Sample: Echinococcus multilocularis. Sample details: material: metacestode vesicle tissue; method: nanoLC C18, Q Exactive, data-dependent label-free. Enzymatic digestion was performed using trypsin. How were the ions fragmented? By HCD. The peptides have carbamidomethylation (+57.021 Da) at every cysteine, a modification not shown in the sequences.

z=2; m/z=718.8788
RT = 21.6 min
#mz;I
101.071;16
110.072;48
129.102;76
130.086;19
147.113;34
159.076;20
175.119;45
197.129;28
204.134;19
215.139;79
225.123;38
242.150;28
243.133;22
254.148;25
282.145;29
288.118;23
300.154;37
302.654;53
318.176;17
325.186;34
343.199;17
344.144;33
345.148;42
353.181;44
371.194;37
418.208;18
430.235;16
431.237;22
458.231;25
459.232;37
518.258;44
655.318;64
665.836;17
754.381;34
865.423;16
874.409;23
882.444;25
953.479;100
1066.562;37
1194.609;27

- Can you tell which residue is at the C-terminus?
  Lysine, i.e. K.

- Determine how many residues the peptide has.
  Length: 14 residues.

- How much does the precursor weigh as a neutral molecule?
  Subtract 1.00728 from the m/z and multiply the result by 2: 1435.743 Da.

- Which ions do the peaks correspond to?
  953.479 → y9
215.139 → a2
129.102 → y1-H2O
655.318 → y6
110.072 → imm. H
353.181 → b4-H2O
518.258 → y5
225.123 → b2-H2O
1066.562 → y10
371.194 → b4
300.154 → b3
754.381 → y7
147.113 → y1
282.145 → b3-H2O
242.150 → internal LGA
1194.609 → y12
882.444 → y8
243.133 → b2
204.134 → y2
130.086 → y1-NH3
343.199 → a4
318.176 → y3
865.423 → y8-NH3
101.071 → imm. Q

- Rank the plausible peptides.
  ELGAIAQVHAENGK
How sure: 99%

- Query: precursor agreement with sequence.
  The m/z should be 718.8782 in theory, so the error is +0.8 ppm.

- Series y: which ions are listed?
  y1, y2, y3, y5, y6, y7, y8, y9, y10 and y12.

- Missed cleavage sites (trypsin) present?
  No, none.